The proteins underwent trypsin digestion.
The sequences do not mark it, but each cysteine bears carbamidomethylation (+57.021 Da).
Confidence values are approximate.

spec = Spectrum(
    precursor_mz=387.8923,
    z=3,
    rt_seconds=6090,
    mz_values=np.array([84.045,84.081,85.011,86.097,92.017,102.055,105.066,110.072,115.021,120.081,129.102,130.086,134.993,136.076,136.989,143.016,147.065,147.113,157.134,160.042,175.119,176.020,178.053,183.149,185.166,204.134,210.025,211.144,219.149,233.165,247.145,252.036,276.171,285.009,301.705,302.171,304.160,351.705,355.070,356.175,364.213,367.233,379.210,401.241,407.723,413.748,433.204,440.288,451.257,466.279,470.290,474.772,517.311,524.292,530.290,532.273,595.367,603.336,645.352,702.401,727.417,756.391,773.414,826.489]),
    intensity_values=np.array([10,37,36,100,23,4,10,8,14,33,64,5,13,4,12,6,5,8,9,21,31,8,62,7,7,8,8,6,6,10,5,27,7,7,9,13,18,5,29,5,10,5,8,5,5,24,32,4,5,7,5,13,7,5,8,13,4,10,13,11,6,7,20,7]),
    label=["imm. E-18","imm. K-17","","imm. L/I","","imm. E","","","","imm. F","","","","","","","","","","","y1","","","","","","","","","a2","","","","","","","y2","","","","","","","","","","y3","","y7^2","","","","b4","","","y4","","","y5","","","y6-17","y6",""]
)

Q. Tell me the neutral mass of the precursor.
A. Computed: 1160.655 Da. Method: (m/z − 1.00728) × 3.

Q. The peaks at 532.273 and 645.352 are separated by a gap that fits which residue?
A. Subtraction gives 113.079, which matches the residue mass of leucine or isoleucine (L/I) (113.084).

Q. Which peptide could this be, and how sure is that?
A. LFKQLVEER
Posterior probability: 99%

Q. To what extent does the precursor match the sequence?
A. The m/z should be 387.8924 in theory, so the error is -0.2 ppm.

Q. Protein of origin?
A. Glucose-6-phosphate isomerase (pgi, P64194), residues 152 to 160.

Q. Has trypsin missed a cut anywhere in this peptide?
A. Yes, 1; the enzyme did not cut after K3.